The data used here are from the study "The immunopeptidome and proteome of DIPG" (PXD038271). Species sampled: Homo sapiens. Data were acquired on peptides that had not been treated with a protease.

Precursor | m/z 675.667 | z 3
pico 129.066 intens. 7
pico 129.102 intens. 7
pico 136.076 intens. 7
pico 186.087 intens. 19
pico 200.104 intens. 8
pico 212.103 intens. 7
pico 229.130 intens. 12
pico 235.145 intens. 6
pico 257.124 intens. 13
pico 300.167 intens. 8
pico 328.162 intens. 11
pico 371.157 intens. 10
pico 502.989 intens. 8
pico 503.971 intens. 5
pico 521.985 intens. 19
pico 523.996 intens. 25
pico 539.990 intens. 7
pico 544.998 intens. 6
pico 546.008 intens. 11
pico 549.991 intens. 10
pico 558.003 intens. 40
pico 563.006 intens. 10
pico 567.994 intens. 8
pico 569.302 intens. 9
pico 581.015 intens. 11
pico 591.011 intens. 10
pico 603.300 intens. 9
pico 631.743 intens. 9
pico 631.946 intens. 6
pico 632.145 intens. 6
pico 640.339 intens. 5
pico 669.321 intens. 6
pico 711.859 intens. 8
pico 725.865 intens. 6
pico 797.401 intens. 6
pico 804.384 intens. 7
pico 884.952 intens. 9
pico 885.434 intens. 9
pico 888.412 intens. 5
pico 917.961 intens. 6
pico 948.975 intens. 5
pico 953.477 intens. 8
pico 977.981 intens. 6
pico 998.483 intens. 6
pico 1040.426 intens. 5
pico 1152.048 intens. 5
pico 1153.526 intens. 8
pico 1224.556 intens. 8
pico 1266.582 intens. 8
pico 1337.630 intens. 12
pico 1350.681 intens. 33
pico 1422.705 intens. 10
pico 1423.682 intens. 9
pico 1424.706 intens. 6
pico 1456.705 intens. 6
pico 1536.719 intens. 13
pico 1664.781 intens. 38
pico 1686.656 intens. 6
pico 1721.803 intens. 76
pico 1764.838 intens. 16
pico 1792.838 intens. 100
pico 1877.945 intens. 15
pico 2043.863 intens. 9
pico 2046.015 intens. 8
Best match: AGGAAQLALDKSDSHPSDALT
Confidence: 0.99
Chemical formula: C84H137N25O33
Cleavages seen: 10 of 20
Protein: Very long-chain specific acyl-CoA dehydrogenase, mitochondrial (ACADVL, P49748)
Position in protein: 41-61
Order not shown by the fragments: A1-G2, Q6-L7, L9-H15, P16-D18
Ion assignments: b2 = 129.066, b3 = 186.087, int(GAA) = 200.104, a4 = 229.130, b4 = 257.124, a5 = 300.167, b5 = 328.162, int(PSDA) = 371.157, b7 = 569.302, y6 = 603.300, b8 = 640.339, b15++ = 711.859, y17++ = 884.952, b19-NH3++ = 888.412, y19++ = 948.975, b20++ = 953.477, b15 = 1422.705, y14 = 1456.705, b18 = 1721.803, b19 = 1792.838